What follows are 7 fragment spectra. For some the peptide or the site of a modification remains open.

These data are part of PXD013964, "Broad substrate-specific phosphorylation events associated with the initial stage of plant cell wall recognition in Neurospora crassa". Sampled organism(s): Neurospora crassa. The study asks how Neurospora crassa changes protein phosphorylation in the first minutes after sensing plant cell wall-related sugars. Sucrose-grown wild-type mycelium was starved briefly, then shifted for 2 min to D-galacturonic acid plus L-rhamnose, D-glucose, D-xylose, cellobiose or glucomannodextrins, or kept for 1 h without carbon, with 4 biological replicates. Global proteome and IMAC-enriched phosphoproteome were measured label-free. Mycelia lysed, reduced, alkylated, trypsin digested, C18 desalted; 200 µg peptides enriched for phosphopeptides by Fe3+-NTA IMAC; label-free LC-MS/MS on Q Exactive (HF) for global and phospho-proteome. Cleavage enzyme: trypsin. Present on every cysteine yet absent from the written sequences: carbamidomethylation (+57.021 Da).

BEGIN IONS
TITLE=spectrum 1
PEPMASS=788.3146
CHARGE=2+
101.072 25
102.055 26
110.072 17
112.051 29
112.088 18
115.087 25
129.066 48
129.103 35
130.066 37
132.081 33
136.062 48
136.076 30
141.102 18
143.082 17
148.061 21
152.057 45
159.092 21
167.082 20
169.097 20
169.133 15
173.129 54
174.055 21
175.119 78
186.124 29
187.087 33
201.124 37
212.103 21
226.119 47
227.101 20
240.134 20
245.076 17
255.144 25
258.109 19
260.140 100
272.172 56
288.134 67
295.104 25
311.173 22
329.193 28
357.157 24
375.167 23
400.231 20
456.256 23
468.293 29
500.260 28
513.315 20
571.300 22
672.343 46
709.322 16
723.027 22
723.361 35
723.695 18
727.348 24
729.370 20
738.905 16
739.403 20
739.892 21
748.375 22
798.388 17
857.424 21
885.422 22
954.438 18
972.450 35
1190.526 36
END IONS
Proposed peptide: TWSMSSAS[Phospho]SAGGNPR
Assignment confidence: 65%
Alternative assignments: TWSMSSASS[Phospho]AGGNPR (confidence 35%)
Same sequence; the site is what is uncertain.
Explained peaks for the first candidate: immonium R-NH3 at 112.09; immonium W at 159.09; y1+ at 175.12; y2-NH3+ at 255.14; a2+ at 260.14; y2+ at 272.17; b2+ at 288.13; b3-H2O+ at 357.16; b3+ at 375.17; y5+ at 500.26; y6+ at 571.30; y8-H3PO4+ at 727.35; y9-H3PO4+ at 798.39; y10-H3PO4+ at 885.42; y11-H3PO4+ at 972.45; y13-H3PO4+ at 1190.53

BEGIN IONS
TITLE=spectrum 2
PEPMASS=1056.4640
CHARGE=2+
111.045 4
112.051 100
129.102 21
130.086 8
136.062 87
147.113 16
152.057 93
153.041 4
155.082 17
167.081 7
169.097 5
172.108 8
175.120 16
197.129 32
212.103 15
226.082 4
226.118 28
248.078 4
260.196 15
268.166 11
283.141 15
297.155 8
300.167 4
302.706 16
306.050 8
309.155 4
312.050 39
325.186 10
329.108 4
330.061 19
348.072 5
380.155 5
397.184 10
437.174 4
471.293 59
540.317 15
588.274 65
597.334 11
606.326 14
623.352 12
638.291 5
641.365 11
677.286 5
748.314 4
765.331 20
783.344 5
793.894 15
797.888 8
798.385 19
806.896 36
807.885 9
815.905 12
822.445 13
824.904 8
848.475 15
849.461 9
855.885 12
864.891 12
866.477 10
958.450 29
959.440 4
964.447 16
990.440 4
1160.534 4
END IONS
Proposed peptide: LTAPGAGNGGGGAS[Phospho]PGATS[Phospho]PNLK
Assignment confidence: 45%
Alternative assignments: LT[Phospho]APGAGNGGGGASPGATS[Phospho]PNLK (confidence 45%)
Same sequence; the site is what is uncertain.
Explained peaks for the first candidate: y1-H2O+ at 129.10; y1-NH3+ at 130.09; y1+ at 147.11; b2-H2O+ at 197.13; y2+ at 260.20; b3-H2O+ at 268.17; y4+ at 471.29; y5-H3PO4+ at 540.32; y5+ at 638.29; y6-H3PO4+ at 641.37; y20-H3PO4++ at 864.89; y9-H3PO4+ at 866.48; y9+ at 964.45

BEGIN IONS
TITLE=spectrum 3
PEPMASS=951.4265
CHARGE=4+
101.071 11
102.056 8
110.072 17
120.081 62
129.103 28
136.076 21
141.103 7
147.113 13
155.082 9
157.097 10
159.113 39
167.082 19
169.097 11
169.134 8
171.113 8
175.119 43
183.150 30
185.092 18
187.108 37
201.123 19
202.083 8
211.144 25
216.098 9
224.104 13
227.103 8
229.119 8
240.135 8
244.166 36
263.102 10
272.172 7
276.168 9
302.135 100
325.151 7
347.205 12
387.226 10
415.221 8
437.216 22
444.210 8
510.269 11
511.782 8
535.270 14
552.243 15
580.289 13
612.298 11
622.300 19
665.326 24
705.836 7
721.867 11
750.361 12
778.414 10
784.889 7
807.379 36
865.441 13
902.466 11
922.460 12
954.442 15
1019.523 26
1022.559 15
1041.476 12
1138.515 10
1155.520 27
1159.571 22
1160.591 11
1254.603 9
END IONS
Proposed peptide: IPPGFGPVHGNSS[Phospho]PSGAYGNGGQFDAVNSFGQSGMATR
Assignment confidence: 75%
Alternative assignments: IPPGFGPVHGNSSPS[Phospho]GAYGNGGQFDAVNSFGQSGMATR (confidence 5%)
Same sequence; the site is what is uncertain.
Explained peaks for the first candidate: immonium Q at 101.07; immonium H at 110.07; immonium F at 120.08; immonium Y at 136.08; y1+ at 175.12; a2+ at 183.15; b2+ at 211.14; int SGA at 216.10; y2+ at 276.17; y3+ at 347.21; y5+ at 535.27; y6+ at 622.30; y7+ at 750.36; y8+ at 807.38; y9+ at 954.44; y10+ at 1041.48; y11-NH3+ at 1138.52; y11+ at 1155.52; b12+ at 1160.59; y12+ at 1254.60

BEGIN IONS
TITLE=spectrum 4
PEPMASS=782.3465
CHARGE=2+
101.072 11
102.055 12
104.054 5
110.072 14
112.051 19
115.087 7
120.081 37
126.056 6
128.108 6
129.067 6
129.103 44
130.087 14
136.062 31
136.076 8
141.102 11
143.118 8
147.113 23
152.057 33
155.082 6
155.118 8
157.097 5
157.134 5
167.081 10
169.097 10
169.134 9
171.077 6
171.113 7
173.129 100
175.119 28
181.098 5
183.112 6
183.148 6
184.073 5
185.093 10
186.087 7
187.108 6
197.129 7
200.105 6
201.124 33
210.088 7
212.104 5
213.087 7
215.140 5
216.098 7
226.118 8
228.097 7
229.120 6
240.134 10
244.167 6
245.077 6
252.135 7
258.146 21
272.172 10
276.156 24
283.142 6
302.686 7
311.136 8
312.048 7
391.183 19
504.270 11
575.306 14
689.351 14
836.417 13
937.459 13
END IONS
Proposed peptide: SITS[Phospho]GTTFNALDEK
Assignment confidence: 55%
Alternative assignments: SIT[Phospho]SGTTFNALDEK (confidence 30%); SITSGT[Phospho]TFNALDEK (confidence 5%)
Same sequence; the site is what is uncertain.
Explained peaks for the first candidate: immonium E at 102.06; immonium F at 120.08; y1-H2O+ at 129.10; y1-NH3+ at 130.09; y1+ at 147.11; a2+ at 173.13; b2-H2O+ at 183.11; int NA at 186.09; int IT-H2O at 197.13; b2+ at 201.12; int IT at 215.14; int LD at 229.12; int DE at 245.08; y2-H2O+ at 258.15; y2+ at 276.16; y3+ at 391.18; y4+ at 504.27; y5+ at 575.31; y6+ at 689.35; y7+ at 836.42; y8+ at 937.46

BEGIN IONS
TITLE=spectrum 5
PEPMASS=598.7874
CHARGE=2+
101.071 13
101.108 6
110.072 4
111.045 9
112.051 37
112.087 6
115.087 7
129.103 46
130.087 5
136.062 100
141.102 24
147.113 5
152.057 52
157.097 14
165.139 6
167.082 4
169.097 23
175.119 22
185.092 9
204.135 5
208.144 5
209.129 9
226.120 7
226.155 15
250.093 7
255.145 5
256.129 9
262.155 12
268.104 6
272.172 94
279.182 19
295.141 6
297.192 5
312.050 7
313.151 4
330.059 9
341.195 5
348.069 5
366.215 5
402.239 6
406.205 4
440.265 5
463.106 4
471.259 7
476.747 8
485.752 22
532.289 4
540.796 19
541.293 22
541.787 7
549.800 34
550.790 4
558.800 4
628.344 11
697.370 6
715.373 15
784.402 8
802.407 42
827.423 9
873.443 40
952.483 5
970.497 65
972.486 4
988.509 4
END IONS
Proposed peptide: KPASSSTVS[Phospho]PR
Assignment confidence: 98%
Modified residues: phosphorylation on S9
Intensity explained: 51%
Cleavages seen: 5 of 10
Explained peaks: a1+ at 101.11; immonium R-NH3 at 112.09; int PA-CO at 141.10; int PA at 169.10; y1+ at 175.12; b2-H2O+ at 208.14; b2-NH3+ at 209.13; b2+ at 226.16; y2-NH3+ at 255.15; int PAS at 256.13; y2+ at 272.17; b3-H2O+ at 279.18; b3+ at 297.19; y3-H3PO4+ at 341.20; b4-H2O+ at 366.22; y4-H3PO4+ at 440.27; b5+ at 471.26; y10-H3PO4++ at 485.75; prec-H3PO4++ at 549.80; y6-H3PO4+ at 628.34; y7-H3PO4+ at 715.37; y8-H3PO4+ at 802.41; b9-H3PO4+ at 827.42; y9-H3PO4+ at 873.44; y10-H3PO4+ at 970.50

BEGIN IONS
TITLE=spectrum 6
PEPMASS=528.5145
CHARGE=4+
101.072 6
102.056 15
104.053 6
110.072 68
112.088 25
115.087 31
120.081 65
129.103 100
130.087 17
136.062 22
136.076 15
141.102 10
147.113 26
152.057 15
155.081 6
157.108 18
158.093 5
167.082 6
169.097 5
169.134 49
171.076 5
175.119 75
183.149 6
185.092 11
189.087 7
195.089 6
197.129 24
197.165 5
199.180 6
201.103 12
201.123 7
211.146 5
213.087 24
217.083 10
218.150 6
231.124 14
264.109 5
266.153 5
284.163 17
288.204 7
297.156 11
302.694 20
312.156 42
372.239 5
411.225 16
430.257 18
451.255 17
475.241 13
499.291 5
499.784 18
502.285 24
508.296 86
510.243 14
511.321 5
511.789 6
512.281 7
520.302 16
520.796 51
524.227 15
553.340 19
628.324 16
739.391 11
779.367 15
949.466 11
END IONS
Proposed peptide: KLPDVVPVSEPSHGS[Phospho]PMVR
Assignment confidence: 85%
Modified residues: phosphorylation on S15
Intensity explained: 31%
Cleavages seen: 4 of 18
Explained peaks: immonium E at 102.06; immonium M at 104.05; immonium H at 110.07; immonium R-NH3 at 112.09; y1-H2O+ at 157.11; y1-NH3+ at 158.09; y1+ at 175.12; int PVS at 284.16; int PDV at 312.16; int PDVV at 411.23; y9-H3PO4++ at 475.24; y4+ at 502.29; y9++ at 524.23; b5+ at 553.34; y6-H3PO4+ at 628.32; y9-H3PO4+ at 949.47

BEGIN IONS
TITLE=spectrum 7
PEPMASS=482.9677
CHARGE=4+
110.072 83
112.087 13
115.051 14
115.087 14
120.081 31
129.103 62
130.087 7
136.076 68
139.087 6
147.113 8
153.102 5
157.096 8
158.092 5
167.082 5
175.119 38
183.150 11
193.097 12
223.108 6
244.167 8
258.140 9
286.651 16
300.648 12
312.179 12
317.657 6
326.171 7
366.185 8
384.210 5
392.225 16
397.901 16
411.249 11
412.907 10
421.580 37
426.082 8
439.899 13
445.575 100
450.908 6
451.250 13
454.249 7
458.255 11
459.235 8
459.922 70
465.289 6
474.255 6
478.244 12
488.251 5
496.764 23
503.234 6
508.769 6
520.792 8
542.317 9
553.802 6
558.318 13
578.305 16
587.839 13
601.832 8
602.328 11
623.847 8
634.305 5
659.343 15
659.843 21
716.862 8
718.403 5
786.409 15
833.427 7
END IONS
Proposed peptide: S[Phospho]PSDTFHYKPMFVHR
Assignment confidence: 90%
Modified residues: phosphorylation on S1
Intensity explained: 29%
Cleavages seen: 6 of 14
Explained peaks: immonium H at 110.07; immonium R-NH3 at 112.09; immonium F at 120.08; immonium Y at 136.08; y1-NH3+ at 158.09; b2-H3PO4+ at 167.08; y1+ at 175.12; y2+ at 312.18; y3+ at 411.25; y11+++ at 488.25; y4+ at 558.32; y6+ at 786.41